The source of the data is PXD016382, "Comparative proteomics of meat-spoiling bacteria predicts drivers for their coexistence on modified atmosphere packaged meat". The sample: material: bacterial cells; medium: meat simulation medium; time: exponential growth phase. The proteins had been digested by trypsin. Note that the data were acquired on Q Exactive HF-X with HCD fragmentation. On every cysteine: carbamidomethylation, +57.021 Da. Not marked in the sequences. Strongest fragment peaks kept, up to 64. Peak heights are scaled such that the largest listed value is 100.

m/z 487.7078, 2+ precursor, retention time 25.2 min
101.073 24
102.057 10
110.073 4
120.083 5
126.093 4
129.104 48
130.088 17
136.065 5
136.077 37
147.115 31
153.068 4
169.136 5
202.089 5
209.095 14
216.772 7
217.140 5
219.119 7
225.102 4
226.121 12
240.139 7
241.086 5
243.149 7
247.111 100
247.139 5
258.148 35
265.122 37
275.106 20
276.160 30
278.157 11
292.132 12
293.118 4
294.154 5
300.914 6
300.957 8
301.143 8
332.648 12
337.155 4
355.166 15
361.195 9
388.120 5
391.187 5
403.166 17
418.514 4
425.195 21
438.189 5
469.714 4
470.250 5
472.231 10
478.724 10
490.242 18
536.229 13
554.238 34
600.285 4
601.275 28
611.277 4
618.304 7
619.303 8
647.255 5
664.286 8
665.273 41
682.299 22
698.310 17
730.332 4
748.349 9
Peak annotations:
ion	m/z
Imm-Q	101.07
a(1)	102.06
y(1)-H2O	129.10
y(1)-NH3	130.09
Imm-Y	136.08
y(1)	147.12
a(2)	265.12
b(2)-H2O	275.11
b(2)	293.12
y(2)	294.15
y(5)-H2O^2+	332.65
y(3)-CH4SO	361.20
b(3)-H2O	403.17
y(3)	425.20
y(4)-CH4SO	490.24
y(4)-H2O	536.23
y(4)	554.24
y(5)-CH4SO	618.30
y(5)-H2O	664.29
y(5)-NH3	665.27
y(5)	682.30
Call: EYQEMM(ox)K [low, 50%] / EYQEM(ox)MK [low, 50%]
Organism: Carnobacterium maltaromaticum | Measured neutral mass: 973.401 Da